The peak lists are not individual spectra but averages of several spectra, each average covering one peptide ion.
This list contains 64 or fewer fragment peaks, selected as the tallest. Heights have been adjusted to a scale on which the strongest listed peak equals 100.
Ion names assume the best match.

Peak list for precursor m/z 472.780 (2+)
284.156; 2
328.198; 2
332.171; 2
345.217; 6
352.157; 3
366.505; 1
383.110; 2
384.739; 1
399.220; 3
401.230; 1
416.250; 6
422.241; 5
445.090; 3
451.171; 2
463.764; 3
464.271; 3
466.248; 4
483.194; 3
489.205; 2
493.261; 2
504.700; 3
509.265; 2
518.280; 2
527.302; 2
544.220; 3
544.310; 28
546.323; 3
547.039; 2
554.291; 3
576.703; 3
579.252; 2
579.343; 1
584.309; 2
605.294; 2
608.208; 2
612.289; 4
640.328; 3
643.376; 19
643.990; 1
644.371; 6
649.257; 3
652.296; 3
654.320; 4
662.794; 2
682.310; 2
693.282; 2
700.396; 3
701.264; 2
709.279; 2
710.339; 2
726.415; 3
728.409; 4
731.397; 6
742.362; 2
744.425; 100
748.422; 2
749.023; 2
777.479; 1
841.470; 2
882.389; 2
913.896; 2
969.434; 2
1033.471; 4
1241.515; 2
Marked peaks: 284.156: b3-18, 328.198: y3-17, 345.217: y3, 399.220: y4-17, 401.230: b4, 416.250: y4, 422.241: y8^2, 463.764: prec-18^2, 464.271: prec-18^2+i, 544.310: y5, 640.328: b7-17, 643.376: y6, 644.371: y6+i, 726.415: y7-18, 744.425: y7
Peptide: TVTVQAGIR - high
PTMs: none; Monoisotopic mass: 943.5451 Da; Share of listed intensity explained: 61%; Bonds covered: 6 of 8

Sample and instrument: The biological material was derived from Zea mays. Fragmentation = CID.